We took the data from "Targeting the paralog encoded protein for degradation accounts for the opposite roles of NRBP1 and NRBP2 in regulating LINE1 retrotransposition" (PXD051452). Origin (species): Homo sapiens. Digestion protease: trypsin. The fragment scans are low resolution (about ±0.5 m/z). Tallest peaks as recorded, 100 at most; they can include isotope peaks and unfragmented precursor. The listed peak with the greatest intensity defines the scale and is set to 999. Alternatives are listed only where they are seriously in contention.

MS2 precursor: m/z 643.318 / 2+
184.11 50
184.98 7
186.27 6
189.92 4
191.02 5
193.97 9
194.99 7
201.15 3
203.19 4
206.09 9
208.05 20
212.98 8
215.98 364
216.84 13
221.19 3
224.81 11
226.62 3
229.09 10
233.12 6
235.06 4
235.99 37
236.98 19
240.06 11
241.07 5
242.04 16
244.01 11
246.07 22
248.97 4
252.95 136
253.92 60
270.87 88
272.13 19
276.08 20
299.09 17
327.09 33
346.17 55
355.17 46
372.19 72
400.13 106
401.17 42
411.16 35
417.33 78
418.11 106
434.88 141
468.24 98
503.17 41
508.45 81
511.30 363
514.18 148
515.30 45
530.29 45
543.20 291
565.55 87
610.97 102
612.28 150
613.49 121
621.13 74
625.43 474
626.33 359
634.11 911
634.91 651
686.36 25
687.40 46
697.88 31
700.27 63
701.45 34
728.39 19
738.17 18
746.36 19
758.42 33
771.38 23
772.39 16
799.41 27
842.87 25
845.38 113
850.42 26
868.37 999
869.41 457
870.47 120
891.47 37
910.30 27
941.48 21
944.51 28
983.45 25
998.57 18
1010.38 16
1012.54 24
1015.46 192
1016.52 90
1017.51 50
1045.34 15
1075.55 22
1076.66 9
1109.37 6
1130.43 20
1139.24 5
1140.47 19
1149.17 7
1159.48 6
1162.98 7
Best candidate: [Acetyl]-NNFPASVHTTR (weak, 45%); another sequence or form (weak, 55%)
Neutral mass: 1284.621 Da
Assigned peaks:
y8 868.37
p-H2O++ 634.11
y8 isotope 869.41
y9 1015.46
y4 514.18
y8++ 434.88
b2-H2O 252.95
b3-H2O 400.13
b3 418.11
y9 isotope 1016.52
b2 270.87
y10++ 565.55
y9++ 508.45
y6 700.27
b8-H2O 891.47
y6 isotope 701.45
y8-H2O 850.42
y7 771.38
y2 276.08